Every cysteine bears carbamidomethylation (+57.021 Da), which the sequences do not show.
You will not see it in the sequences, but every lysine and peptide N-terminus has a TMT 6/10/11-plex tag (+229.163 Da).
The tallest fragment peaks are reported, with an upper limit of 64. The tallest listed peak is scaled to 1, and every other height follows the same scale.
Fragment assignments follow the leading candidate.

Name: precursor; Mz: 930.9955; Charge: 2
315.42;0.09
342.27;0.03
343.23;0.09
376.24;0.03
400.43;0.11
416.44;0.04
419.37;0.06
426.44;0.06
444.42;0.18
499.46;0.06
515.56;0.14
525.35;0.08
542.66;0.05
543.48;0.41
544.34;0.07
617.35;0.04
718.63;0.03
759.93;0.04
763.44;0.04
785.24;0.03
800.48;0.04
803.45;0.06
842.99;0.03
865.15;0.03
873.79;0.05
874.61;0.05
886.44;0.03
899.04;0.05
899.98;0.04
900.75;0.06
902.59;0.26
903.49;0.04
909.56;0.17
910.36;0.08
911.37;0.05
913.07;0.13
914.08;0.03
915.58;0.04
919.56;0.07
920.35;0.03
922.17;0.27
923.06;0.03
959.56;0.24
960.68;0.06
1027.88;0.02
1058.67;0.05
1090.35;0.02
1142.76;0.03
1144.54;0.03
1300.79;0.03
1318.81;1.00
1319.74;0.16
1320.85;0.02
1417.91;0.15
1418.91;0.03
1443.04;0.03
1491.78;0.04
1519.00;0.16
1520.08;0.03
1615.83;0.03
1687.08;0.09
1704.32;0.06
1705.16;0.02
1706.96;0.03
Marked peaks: 315.42 a1; 343.23 b1; 416.44 a2; 419.37 y3; 426.44 b2-18; 444.42 b2; 515.56 a3; 525.35 b3-18; 543.48 b3; 544.34 b3 isotope; 617.35 y5-18; 803.45 b5; 902.59 b6; 903.49 b6 isotope; 922.17 precursor-18^2; 959.56 y8; 960.68 y8 isotope; 1058.67 y9; 1300.79 y11-18; 1318.81 y11; 1319.74 y11 isotope; 1417.91 y12; 1418.91 y12 isotope; 1443.04 b11; 1519.00 y13; 1520.08 y13 isotope; 1687.08 b13
Putative peptide: LTVPYVPQVTDEDR (confident, 99%)
Molecular formula: C80[13C]4H134N19[15N]O27
Precursor mass error: -3.6 ppm
Bond coverage: 7 of 13
Source protein: Protein EFR3 homolog A (Efr3a, Q8BG67)
Observed mass: 1859.976 Da
Residues the ladder does not order: P4-Y5, P7-D11, E12-D13

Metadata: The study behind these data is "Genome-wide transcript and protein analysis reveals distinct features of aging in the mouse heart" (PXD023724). The material is from Mus musculus. Recorded for this sample: strain: Diversity Outbred; material: heart; mixed in run: 10 mice of ages 6, 12 and 18 months, both sexes. Protease used: trypsin. The measurements used Orbitrap Fusion as the mass spectrometer and CID for fragmentation. The fragment scans are low resolution (about ±0.5 m/z).